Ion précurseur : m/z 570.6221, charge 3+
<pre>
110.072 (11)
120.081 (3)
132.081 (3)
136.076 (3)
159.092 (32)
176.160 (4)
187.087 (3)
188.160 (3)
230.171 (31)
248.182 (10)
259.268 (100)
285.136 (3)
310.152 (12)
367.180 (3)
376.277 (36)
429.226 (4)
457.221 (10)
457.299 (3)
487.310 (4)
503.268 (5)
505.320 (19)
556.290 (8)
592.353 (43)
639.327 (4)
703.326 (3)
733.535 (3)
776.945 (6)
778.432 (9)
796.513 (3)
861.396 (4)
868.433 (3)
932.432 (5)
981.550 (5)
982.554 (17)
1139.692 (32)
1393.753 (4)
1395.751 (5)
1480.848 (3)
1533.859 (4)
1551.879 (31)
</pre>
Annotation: y1 = 376.277; y2 = 505.320; y3 = 592.353; y4 = 778.432; b3 = 310.152; b4 = 457.221; b5 = 556.290; b6 = 703.326; b8 = 861.396; b9 = 932.432; y2-H2O = 487.310; b6-CH4SO = 639.327; b9-CH4SO = 868.433; a4 = 429.226; int. HF = 285.136; imm(H) = 110.072; imm(F) = 120.081; imm(W) = 159.092; tag ion = 230.171
Proposed sequence: TAHFVM[Oxidation]TGAWSEK[TMT6plex]
ID confidence: 99%
PTMs: oxidation on M6 and a TMT 6/10/11-plex tag on K13; Chemical formula: C74[13C]4H117N18[15N]O22S; Calculated mass: 1708.8446 Da; Precursor mass error: -0.1 ppm; Matched intensity: 49%; Bond coverage: 9 of 12; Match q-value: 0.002; Residues whose order the peaks leave open: T1-H3, T7-G8

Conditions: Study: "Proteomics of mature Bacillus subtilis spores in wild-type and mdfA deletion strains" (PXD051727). The sample was taken from Bacillus subtilis PY79. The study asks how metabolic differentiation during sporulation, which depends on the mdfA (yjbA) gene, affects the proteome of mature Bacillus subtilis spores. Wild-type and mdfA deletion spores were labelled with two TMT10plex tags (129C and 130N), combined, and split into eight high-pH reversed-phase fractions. Digestion enzyme: trypsin. These spectra were measured on Orbitrap Fusion.